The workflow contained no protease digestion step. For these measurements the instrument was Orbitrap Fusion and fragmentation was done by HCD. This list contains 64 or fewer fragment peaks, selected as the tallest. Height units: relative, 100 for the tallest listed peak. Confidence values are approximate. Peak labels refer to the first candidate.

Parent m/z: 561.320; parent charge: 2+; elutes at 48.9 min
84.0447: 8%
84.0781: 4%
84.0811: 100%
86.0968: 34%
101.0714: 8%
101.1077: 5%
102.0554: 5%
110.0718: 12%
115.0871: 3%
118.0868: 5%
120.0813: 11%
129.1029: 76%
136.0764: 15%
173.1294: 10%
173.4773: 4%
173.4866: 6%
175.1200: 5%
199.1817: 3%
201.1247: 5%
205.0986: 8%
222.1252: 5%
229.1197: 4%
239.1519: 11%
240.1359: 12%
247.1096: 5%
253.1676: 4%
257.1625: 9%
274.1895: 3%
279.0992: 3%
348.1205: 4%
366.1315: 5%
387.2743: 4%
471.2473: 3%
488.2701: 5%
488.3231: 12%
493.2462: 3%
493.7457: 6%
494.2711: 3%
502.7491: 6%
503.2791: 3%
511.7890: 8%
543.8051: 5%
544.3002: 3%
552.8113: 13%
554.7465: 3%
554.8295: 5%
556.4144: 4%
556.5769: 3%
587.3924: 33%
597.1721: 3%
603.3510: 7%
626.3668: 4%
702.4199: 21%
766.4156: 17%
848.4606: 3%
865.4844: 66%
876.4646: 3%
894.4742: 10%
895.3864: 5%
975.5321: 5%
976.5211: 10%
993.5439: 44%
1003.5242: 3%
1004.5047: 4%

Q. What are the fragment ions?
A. 84.0811 [immonium K-NH3], 865.4844 [y7], 993.5439 [y8], 86.0968 [immonium L/I], 587.3924 [y5], 702.4199 [y6], 136.0764 [immonium Y], 552.8113 [prec-NH3++], 240.1359 [b2-NH3], 239.1519 [b2-H2O], 173.1294 [int SI-CO], 976.5211 [y8-NH3], 257.1625 [b2], 101.0714 [immonium Q], 84.0447 [immonium Q-NH3], 366.1315 [int YDS], 101.1077 [a1], 488.2701 [y8-H2O++], 201.1247 [int SI], 118.0868 [y1], 975.5321 [y8-H2O], 387.2743 [y3], 348.1205 [int YDS-H2O], 274.1895 [y2], 848.4606 [b7], 279.0992 [int YD], 494.2711 [b8-NH3++]

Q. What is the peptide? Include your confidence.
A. KQYDSILRV
ID confidence: confident, 99%
Not ruled out: nothing close

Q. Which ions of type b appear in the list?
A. b2 and b7.